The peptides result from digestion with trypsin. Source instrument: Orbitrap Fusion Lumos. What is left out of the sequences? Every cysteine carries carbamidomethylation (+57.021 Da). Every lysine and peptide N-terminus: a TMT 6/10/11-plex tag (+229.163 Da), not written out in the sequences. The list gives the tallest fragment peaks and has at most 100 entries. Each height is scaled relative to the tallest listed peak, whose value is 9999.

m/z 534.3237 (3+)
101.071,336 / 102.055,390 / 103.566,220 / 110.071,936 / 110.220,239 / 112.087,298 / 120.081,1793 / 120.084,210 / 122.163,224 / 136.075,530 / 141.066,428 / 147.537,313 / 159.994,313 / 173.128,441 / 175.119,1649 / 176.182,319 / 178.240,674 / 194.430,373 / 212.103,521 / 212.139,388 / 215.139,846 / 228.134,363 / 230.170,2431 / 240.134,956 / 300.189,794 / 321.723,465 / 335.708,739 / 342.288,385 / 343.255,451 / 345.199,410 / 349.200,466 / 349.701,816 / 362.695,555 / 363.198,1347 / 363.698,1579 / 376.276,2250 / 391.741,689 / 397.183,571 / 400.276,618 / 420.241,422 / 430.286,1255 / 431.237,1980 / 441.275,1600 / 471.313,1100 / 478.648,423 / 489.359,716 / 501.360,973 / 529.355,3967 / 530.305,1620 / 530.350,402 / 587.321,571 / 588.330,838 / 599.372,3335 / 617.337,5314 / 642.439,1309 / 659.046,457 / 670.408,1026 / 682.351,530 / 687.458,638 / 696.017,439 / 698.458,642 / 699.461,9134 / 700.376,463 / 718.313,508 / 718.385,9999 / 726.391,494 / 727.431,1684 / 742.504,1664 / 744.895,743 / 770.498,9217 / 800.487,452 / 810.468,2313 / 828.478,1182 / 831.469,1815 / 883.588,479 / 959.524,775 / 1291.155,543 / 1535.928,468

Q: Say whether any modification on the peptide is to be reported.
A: Modifications to report: none.

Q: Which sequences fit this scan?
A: LSVLGAITSVQQR (0.99)

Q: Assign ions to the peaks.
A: 718.385 = y6, 770.498 = b6, 699.461 = b5, 617.337 = y5, 529.355 = b3, 230.170 = cleaved tag, 431.237 = y3, 831.469 = y7, 742.504 = a6, 175.119 = y1, 530.305 = y4, 642.439 = b4, 430.286 = b2, 501.360 = a3, 215.139 = int(IT), 300.189 = int(SVL), 959.524 = y9, 883.588 = b7, 700.376 = y6-H2O, 343.255 = b1, 420.241 = y12^3, 228.134 = int(VQ), 101.071 = immonium Q, 112.087 = immonium R-NH3